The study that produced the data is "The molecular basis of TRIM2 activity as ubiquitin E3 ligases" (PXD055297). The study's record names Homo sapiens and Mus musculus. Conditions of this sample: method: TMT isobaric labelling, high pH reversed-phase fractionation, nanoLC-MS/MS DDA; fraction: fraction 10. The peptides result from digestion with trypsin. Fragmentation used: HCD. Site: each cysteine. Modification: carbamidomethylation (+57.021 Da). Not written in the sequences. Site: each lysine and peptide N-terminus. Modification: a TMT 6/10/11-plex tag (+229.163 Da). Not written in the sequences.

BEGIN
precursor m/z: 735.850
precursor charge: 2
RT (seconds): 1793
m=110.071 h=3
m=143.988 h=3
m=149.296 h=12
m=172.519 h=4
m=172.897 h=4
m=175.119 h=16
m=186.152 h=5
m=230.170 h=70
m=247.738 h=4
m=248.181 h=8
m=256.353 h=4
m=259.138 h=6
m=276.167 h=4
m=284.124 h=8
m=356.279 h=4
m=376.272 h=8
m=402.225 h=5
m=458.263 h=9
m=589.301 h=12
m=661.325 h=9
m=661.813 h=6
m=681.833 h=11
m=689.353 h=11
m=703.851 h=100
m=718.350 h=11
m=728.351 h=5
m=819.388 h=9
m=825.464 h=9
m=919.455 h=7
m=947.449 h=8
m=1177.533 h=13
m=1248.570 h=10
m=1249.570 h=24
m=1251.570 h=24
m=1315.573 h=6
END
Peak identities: parent-CH4SO++ at 703.851 | tag ion at 230.170 | y1 at 175.119 | b8-H2O at 1177.533 | b3 at 589.301 | b4 at 718.350 | y6-CH4SO at 689.353 | b2 at 458.263 | b5 at 819.388 | b6 at 947.449 | a6 at 919.455 | y2-NH3 at 259.138 | y2 at 276.167
Peptide: PMMETQM[+15.9949]TTR [secure]
Molecular formula: C56[13C]4H104N15[15N]O20S3
Theoretical neutral mass: 1469.6879 Da
Bonds covered: 7 of 9
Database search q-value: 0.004
Precursor neutral mass: 1469.685 Da